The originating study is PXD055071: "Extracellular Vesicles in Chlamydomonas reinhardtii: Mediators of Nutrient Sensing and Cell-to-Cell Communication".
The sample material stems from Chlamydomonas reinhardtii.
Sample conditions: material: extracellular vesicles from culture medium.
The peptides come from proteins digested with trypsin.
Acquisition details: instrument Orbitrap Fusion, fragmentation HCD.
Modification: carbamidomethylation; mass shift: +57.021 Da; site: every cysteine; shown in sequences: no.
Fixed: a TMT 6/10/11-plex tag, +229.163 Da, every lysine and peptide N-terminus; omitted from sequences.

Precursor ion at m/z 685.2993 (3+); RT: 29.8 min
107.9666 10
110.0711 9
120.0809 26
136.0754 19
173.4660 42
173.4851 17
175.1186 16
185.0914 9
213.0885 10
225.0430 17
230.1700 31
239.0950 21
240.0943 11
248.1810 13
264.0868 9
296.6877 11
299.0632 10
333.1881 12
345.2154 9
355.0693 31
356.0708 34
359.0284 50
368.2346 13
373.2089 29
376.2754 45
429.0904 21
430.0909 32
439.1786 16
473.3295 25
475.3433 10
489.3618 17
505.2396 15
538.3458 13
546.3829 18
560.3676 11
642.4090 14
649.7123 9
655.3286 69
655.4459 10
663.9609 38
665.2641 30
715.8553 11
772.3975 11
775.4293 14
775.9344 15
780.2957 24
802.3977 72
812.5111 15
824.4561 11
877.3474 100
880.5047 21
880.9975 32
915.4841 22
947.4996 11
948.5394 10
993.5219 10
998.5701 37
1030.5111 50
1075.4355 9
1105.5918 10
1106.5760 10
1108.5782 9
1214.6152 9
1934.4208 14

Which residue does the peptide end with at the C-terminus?
Residue: arginine (R).

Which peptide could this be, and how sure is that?
FYDFLDM(ox)PDCGDASR
Est. probability: 99%
Other possibilities: n/a

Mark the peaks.
F immonium = 120.08, Y immonium = 136.08, y(1) = 175.12, intact tag = 230.17, y(3) = 333.19, y(8)(2+) = 439.18, y(5) = 505.24, b(3) = 655.33, y(6) = 665.26, y(7) = 780.30, b(4) = 802.40, y(8) = 877.35, b(5) = 915.48, b(6) = 1030.51

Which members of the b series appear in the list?
b3, b4, b5 and b6.

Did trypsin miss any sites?
No.